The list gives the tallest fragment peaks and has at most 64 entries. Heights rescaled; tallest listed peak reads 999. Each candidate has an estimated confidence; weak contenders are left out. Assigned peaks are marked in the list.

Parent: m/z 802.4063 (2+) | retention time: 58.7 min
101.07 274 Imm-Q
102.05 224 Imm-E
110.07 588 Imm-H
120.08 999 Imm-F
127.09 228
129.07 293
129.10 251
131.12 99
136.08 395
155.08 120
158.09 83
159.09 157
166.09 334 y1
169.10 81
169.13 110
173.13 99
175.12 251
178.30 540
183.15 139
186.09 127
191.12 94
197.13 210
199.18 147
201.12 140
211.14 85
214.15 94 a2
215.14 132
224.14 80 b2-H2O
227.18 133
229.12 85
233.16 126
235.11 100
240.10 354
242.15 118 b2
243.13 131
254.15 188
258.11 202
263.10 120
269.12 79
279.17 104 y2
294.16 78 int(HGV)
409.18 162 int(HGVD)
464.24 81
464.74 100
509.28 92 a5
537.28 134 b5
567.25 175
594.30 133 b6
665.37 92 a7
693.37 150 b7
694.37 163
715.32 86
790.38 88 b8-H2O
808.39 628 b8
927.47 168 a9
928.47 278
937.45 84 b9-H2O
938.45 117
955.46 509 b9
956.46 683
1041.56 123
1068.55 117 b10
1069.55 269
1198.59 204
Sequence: LQGTHGVDFIEQLF (0.99)
Formula: C74H110N18O22; Explained intensity: 41%; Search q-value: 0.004; Observed mass: 1602.798 Da; Specificity: one end was not made by the enzyme

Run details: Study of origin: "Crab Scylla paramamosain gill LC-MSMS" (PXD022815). Taxon: Scylla paramamosain. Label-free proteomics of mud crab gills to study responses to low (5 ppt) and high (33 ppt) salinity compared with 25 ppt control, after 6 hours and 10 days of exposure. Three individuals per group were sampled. The protein sample was treated with trypsin for digestion. Fragmentation was carried out by HCD, with Orbitrap Fusion Lumos as the instrument.